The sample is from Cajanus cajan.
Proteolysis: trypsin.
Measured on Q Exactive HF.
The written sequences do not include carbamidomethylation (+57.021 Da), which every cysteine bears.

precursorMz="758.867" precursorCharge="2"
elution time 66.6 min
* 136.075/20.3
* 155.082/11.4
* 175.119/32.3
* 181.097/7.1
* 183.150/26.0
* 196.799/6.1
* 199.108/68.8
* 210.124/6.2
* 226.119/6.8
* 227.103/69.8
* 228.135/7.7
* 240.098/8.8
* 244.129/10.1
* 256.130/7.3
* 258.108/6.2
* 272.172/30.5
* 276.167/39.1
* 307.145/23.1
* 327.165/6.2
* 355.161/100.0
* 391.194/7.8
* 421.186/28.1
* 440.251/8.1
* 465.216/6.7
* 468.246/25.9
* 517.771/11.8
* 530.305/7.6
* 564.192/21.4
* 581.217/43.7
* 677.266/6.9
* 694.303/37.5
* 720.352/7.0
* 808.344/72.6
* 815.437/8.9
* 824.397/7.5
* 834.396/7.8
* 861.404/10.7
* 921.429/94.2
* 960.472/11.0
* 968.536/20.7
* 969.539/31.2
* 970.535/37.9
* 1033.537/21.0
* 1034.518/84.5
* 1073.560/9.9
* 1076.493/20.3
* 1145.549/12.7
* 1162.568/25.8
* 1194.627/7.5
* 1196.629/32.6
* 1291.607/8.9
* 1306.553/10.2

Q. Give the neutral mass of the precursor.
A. Neutral mass = 2 × (m/z − 1.00728) = 1515.719 Da.

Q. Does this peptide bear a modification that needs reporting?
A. None.

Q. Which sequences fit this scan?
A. GAPEQILNLCNCK 99%

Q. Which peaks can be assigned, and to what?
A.
ion	m/z
int. PE-CO	199.108
b3	226.119
int. PE	227.103
int. LN	228.135
int. EQ-H2O	240.098
int. EQ	258.108
y2	307.145
a4	327.165
b4	355.161
y3	421.186
b5-H2O	465.216
int. PEQI	468.246
y4-NH3	564.192
y4	581.217
y5-NH3	677.266
y5	694.303
y6	808.344
y7	921.429
y8	1034.518
y9-NH3	1145.549
y9	1162.568
y10	1291.607

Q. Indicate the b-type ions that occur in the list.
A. b3 and b4.